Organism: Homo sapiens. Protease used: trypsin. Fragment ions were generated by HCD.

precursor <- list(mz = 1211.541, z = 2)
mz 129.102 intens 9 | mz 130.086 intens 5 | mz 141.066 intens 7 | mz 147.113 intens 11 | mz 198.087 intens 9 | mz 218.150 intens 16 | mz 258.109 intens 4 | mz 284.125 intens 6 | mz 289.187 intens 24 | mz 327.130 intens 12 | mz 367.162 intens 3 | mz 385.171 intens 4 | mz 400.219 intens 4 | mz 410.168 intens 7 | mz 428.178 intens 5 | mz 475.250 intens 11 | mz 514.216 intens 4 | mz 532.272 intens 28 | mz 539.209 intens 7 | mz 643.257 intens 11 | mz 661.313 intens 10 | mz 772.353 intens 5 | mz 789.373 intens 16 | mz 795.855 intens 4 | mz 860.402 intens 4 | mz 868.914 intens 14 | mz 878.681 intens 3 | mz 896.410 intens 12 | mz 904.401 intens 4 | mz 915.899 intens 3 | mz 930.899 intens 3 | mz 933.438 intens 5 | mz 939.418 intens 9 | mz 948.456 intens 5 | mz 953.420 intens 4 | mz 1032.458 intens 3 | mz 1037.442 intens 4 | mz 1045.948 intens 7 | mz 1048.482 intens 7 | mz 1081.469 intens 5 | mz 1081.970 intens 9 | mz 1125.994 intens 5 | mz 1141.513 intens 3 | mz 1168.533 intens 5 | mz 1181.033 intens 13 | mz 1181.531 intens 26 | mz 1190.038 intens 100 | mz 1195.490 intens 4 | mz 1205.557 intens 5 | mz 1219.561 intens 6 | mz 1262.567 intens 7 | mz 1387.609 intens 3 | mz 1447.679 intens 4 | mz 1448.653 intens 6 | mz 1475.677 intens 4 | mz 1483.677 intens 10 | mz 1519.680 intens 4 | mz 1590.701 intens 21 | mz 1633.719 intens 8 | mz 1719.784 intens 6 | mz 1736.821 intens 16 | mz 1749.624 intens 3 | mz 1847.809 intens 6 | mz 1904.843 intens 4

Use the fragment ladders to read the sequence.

Neutral mass 2421.067 Da (precursor m/z 1211.541, 2+).

From a start of water plus a proton (19.018), the y ions read from the C-terminal end:
y1 147.113: +128.095 = K
y2 218.150: +71.037 = A
y3 289.187: +71.037 = A
y 475.250: +186.063 = a gap that could be W, or A + D, or E + G
y 532.272: +57.022 = G
y 661.313: +129.041 = E
y 789.373: +128.060 = Q
y 904.401: +115.028 = D
y 1032.458: +128.057 = Q
y 1483.677: +451.219 = unidentified residues
y 1736.821: +253.144 = a gap that could be P + R
From the last y ion up to MH+: 685.25 = unidentified residues

b series read N-terminus first; origin at a proton (1.007):
b1 141.066: +140.059 = P with the terminal +43.01
b2 198.087: +57.021 = G
b3 327.130: +129.043 = E
b4 428.178: +101.048 = T
b 939.418: +511.240 = unidentified residues
b 1262.567: +323.149 = a gap that could be H + W
b 1633.719: +371.152 = unidentified residues

b 428.178 plus y 1736.821 differs from the neutral mass plus two protons by 258.08 = possibly E + E
b 1262.567 plus y 1032.458 differs from the neutral mass plus two protons by 128.06 = Q

Putting the steps together: (+43.01)-PGET<gap 258.08><gap 253.144><gap 323.149>QQDQEG<gap 186.063>AAK. This is not a full sequence.

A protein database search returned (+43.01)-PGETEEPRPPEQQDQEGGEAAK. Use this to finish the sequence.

EE weighs 258.085, for the gap of 258.08.
PR weighs 253.154, for the gap of 253.144.
PPE weighs 323.148, for the gap of 323.149.
GE weighs 186.064, for the gap of 186.063.
Calculated mass 2421.068 Da; observed 2421.067 Da.

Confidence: high, 99%
Fragment assignments: y1 (147.113), y2 (218.150), y3 (289.187), y5 (475.250), y6 (532.272), y7 (661.313), y8 (789.373), y9 (904.401), y10 (1032.458), y14 (1483.677), y16 (1736.821), y16²⁺ (868.914), y17²⁺ (933.438), y19²⁺ (1048.482), y21²⁺ (1141.513), b1 (141.066), b2 (198.087), b3 (327.130), b4 (428.178), b8 (939.418), b11 (1262.567), b14 (1633.719), y1-H2O (129.102), y1-NH3 (130.086), y4-H2O (400.219), y8-NH3 (772.353), y16-NH3 (1719.784), y16-NH3²⁺ (860.402), b4-H2O (410.168), b5-H2O (539.209), EQ internal (258.109)